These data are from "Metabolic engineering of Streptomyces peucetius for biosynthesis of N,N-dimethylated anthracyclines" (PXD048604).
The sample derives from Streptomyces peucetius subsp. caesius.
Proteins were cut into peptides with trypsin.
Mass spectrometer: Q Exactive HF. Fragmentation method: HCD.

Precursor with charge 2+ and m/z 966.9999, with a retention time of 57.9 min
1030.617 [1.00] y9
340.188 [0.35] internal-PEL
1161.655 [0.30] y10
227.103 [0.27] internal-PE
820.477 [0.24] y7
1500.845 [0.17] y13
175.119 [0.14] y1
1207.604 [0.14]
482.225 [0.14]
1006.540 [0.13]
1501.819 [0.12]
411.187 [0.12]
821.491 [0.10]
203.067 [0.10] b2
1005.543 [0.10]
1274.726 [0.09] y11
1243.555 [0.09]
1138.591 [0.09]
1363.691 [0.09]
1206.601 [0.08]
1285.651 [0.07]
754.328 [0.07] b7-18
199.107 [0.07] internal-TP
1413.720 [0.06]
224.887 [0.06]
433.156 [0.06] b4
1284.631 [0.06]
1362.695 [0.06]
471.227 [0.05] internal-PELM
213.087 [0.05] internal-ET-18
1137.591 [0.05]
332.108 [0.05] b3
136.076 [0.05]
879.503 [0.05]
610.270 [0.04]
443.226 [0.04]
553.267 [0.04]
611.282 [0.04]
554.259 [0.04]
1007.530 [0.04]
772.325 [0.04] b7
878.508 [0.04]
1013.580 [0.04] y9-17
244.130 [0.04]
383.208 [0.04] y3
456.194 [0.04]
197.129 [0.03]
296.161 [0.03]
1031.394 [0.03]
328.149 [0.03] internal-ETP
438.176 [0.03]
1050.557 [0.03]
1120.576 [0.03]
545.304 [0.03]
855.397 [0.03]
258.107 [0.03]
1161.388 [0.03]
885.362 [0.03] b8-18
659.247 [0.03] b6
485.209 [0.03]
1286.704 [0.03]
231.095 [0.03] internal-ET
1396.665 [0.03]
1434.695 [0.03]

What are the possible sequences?
SDETPELMPLPINLAHR, 99%

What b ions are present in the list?
b2, b3, b4, b6 and b7.

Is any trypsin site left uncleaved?
No missed cleavages.

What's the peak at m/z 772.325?
The peak at m/z 772.325 belongs to b7, i.e. the first 7 residues (SDETPEL), charge 1+.